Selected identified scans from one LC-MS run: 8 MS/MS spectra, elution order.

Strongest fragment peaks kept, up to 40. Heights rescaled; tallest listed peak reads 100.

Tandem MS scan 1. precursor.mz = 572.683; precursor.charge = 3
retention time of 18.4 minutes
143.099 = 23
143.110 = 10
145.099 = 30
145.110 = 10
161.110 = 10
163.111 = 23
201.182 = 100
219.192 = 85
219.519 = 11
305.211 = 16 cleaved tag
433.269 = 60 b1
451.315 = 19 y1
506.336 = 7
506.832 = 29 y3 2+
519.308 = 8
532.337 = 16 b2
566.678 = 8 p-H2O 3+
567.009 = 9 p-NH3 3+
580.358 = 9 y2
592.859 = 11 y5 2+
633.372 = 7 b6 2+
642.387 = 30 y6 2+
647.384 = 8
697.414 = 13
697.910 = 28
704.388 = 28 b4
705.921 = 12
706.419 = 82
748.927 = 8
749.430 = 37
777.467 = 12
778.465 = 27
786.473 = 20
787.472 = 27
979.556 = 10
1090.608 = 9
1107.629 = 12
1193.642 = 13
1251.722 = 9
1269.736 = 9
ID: [iTRAQ8plex]-QVGDK[iTRAQ8plex]EK[iTRAQ8plex]
Estimated confidence: 99%
Molecular formula: C54[13C]21H130N19[15N]3O22
Theoretical neutral mass: 1715.0346 Da
Backbone bonds with an ion: 5 of 6
Protein match: Fatty-acid binding protein (C7M84_012927, E2IH93)
Stretches of unproven order: G3-D4

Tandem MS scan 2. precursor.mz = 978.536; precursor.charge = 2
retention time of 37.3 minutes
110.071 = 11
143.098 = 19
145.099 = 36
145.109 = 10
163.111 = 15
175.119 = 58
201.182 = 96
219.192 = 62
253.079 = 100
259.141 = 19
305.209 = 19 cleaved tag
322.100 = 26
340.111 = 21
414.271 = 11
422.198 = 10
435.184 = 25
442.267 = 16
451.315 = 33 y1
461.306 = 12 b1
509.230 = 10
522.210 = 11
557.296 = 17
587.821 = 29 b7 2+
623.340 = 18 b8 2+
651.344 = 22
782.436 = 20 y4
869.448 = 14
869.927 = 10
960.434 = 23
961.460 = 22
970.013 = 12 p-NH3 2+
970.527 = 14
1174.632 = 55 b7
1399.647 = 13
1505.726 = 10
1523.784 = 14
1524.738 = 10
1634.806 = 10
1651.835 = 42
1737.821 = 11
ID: [iTRAQ8plex]-REENLIDAMEK[iTRAQ8plex]
Estimated confidence: 90%
Molecular formula: C69[13C]14H142N22[15N]2O27S
Theoretical neutral mass: 1955.0607 Da
Backbone bonds with an ion: 4 of 10
Protein match: Dystonin (C7M84_001424, A0A423TTR8)
Stretches of unproven order: E2-D7, M9-E10

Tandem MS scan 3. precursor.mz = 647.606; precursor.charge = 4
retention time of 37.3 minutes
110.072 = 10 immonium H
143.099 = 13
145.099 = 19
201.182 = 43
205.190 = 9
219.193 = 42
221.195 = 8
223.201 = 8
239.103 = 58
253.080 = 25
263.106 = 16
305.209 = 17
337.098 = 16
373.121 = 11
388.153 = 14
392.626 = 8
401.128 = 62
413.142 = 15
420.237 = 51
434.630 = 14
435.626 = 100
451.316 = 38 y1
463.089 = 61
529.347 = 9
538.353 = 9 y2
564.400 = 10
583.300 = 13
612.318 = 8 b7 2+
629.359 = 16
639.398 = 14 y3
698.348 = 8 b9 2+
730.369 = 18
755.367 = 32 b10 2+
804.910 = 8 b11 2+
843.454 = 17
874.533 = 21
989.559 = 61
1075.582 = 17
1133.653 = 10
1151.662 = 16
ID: [iTRAQ8plex]-VQVHYYEDGNVQLVTSK[iTRAQ8plex]
Estimated confidence: 90%
Molecular formula: C102[13C]14H183N29[15N]2O35
Theoretical neutral mass: 2586.3903 Da
Backbone bonds with an ion: 7 of 16
Protein match: F-actin-capping protein subunit alpha (C7M84_018829, A0A3R7QCH9)
Stretches of unproven order: V1-E7, D8-G9, Q12-V14

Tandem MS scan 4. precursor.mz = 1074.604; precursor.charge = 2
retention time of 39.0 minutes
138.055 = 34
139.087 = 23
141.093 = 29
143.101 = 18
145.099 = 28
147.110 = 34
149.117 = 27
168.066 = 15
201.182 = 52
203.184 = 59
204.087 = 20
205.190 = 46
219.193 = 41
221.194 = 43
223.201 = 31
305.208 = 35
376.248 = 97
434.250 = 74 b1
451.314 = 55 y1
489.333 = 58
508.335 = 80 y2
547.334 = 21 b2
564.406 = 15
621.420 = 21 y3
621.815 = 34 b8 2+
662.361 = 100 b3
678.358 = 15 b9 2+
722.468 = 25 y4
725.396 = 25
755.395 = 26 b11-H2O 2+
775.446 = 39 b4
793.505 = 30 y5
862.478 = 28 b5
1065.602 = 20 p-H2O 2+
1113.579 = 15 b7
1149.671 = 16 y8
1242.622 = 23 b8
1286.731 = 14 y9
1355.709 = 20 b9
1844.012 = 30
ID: [iTRAQ8plex]-ELDLSHNEIATIGK[iTRAQ8plex]
Estimated confidence: 99%
Molecular formula: C80[13C]14H158N24[15N]2O30
Theoretical neutral mass: 2147.2048 Da
Backbone bonds with an ion: 13 of 13
Protein match: Putative membrane glycoprotein LIG-1 (C7M84_001429, A0A3R7SXD1)
Stretches of unproven order: none

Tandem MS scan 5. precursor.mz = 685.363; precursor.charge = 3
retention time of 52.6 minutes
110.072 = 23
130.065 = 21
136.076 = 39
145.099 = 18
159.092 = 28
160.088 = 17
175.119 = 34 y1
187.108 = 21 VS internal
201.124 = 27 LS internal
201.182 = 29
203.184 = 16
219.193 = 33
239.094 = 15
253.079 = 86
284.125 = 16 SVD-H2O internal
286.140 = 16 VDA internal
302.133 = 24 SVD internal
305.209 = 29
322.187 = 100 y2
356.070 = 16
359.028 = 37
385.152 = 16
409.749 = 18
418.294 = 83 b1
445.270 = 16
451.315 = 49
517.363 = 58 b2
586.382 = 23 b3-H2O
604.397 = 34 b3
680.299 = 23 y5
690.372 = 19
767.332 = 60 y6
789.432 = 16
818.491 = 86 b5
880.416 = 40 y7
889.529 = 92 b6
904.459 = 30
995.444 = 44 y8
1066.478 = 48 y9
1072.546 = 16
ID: [iTRAQ8plex]-IVSVDAVADLSNEDFR
Estimated confidence: 99%
Molecular formula: C82[13C]7H144N23[15N]O31
Theoretical neutral mass: 2053.0635 Da
Backbone bonds with an ion: 12 of 15
Stretches of unproven order: V4-D5, N12-D14

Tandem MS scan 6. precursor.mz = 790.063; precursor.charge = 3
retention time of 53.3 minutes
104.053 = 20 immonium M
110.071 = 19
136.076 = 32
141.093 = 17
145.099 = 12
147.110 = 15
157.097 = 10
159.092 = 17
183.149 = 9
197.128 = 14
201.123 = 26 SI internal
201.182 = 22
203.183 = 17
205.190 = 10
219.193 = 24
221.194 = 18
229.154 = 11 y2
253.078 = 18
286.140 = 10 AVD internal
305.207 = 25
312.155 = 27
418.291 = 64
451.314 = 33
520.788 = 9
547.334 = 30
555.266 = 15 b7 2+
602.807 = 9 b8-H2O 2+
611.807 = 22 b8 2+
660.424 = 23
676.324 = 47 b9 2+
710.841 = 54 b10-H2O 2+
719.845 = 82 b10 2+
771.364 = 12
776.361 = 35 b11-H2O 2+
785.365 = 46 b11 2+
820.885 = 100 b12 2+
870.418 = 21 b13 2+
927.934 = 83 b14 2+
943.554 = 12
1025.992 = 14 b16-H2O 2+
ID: [iTRAQ8plex]-RGTNEC[Carbamidomethyl]SIESMAVDITAIP
Estimated confidence: 99%
Molecular formula: C91[13C]7H166N27[15N]O35S2
Theoretical neutral mass: 2367.1717 Da
Backbone bonds with an ion: 9 of 18
Protein match: Dipeptidyl peptidase 1 (C7M84_019188, A0A423SFG7)
Stretches of unproven order: R1-S7, I15-A17, I18-P19

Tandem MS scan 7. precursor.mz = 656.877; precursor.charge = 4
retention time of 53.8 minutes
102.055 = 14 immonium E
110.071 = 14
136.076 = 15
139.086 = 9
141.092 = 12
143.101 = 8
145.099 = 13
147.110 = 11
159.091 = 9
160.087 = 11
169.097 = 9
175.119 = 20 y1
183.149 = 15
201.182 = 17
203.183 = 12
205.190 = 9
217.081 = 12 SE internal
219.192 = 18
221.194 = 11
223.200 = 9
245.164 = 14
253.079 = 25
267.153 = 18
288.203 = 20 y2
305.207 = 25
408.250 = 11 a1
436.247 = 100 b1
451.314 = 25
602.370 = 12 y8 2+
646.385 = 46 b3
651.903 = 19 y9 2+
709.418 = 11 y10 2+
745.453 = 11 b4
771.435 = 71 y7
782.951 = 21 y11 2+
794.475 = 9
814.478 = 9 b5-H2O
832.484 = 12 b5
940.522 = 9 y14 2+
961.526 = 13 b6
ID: [iTRAQ8plex]-MPIVSEVFDVK[iTRAQ8plex]PGVTEIR
Estimated confidence: 99%
Molecular formula: C105[13C]14H198N28[15N]2O33S
Theoretical neutral mass: 2623.4869 Da
Backbone bonds with an ion: 12 of 17
Protein match: Peptidase M60 domain-containing protein (C7M84_018888, A0A3R7LUD5)
Stretches of unproven order: P2-I3, P12-E16

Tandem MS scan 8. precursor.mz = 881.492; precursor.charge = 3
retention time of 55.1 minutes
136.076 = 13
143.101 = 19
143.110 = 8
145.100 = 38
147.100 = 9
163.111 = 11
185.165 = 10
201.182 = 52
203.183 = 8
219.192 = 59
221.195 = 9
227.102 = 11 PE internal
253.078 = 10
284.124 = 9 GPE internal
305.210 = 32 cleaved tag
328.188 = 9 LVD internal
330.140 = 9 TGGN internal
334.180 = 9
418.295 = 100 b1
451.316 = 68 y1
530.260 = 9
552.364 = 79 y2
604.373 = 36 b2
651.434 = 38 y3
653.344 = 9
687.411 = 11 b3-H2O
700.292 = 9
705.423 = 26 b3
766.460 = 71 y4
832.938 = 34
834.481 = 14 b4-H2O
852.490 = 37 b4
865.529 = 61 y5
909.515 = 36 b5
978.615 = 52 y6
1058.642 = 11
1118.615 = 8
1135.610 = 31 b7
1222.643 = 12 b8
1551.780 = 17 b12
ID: [iTRAQ8plex]-IWTFGPESTGGNILVDVTK[iTRAQ8plex]
Estimated confidence: 99%
Molecular formula: C107[13C]14H192N28[15N]2O35
Theoretical neutral mass: 2641.4577 Da
Backbone bonds with an ion: 14 of 18
Stretches of unproven order: P6-E7, T9-N12

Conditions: This one is from Penaeus vannamei. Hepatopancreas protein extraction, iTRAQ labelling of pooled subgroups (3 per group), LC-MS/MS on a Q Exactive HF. Recorded for this sample: material: hepatopancreas; treatment: white spot syndrome virus infection; time: 12 h post infection. The proteins underwent trypsin digestion. Which instrument? Q Exactive HF.